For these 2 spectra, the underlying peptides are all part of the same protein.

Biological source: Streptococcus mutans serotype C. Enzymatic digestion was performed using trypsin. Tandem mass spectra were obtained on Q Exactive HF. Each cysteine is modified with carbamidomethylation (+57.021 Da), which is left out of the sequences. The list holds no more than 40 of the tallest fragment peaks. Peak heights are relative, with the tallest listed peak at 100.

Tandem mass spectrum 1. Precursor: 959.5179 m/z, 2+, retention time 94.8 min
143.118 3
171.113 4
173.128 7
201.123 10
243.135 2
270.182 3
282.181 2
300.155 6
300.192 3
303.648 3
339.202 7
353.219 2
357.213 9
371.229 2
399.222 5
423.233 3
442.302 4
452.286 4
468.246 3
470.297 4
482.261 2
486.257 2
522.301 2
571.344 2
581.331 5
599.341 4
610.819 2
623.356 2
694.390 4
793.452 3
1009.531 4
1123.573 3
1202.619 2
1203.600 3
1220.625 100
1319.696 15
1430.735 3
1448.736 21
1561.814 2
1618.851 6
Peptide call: SLVGIEVPNSEVATVTFR - 0.99
What each peak is: int GI-CO (143.12) | int GI (171.11) | a2+ (173.13) | b2+ (201.12) | int IE (243.14) | int LVG (270.18) | b3-H2O+ (282.18) | int GIE (300.16) | b3+ (300.19) | b4-H2O+ (339.20) | b4+ (357.21) | int VATV (371.23) | int VGIE (399.22) | y3+ (423.23) | a5+ (442.30) | b5-H2O+ (452.29) | b5+ (470.30) | y4+ (522.30) | a6+ (571.34) | b6-H2O+ (581.33) | b6+ (599.34) | y11++ (610.82) | y5+ (623.36) | y6+ (694.39) | y7+ (793.45) | y9+ (1009.53) | y10+ (1123.57) | y11-H2O+ (1202.62) | y11-NH3+ (1203.60) | y11+ (1220.63) | y12+ (1319.70) | y13-H2O+ (1430.74) | y13+ (1448.74) | y14+ (1561.81) | y15+ (1618.85)

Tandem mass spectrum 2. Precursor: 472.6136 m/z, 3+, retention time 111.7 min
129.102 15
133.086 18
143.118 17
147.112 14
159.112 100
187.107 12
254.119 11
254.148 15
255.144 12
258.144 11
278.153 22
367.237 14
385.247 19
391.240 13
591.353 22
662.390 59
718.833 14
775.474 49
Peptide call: SVAVNGIIASILMK - 0.99
What each peak is: y1-H2O+ (129.10) | y1+ (147.11) | a2+ (159.11) | b2+ (187.11) | b3+ (258.14) | y2+ (278.15) | int IIAS (385.25) | y3+ (391.24) | y5+ (591.35) | y6+ (662.39) | y7+ (775.47)

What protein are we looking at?
DNA translocase FtsK (ftsK, Q8DSX7).

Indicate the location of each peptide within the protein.
SLVGIEVPNSEVATVTFR (410-427), SVAVNGIIASILMK (475-488).

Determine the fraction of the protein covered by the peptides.
Residue count: 32 covered of 787 total (4%).